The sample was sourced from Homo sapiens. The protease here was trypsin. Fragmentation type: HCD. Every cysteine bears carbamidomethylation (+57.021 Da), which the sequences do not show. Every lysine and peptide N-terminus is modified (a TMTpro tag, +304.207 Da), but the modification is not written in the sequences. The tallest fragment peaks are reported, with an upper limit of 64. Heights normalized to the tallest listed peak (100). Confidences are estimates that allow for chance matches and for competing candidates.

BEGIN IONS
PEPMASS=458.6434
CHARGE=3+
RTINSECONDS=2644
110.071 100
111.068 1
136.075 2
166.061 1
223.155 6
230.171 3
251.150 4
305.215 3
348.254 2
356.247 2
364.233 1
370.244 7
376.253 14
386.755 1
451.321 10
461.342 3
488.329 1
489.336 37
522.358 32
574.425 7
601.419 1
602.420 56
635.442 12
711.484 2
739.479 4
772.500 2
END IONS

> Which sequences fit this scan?
ALLHIAK
Assignment confidence: 0.99

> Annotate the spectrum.
110.071 = imm(H), 602.420 = b3, 489.336 = b2, 522.358 = y2, 376.253 = b1, 635.442 = y3, 451.321 = y1, 370.244 = b4++, 574.425 = a3, 223.155 = int. LH-CO, 739.479 = b4, 251.150 = int. LH, 461.342 = a2, 305.215 = cleaved tag, 348.254 = a1, 772.500 = y4, 711.484 = a4, 364.233 = int. LLH, 386.755 = y4++

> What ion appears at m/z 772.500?
The ion at m/z 772.500 is y4, corresponding to the last 4 residues (HIAK), charge 1+.

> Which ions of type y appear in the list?
y1, y2, y3 and y4.

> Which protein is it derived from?
Mediator of RNA polymerase II transcription subunit 24 (MED24, O75448), residues 176 to 182.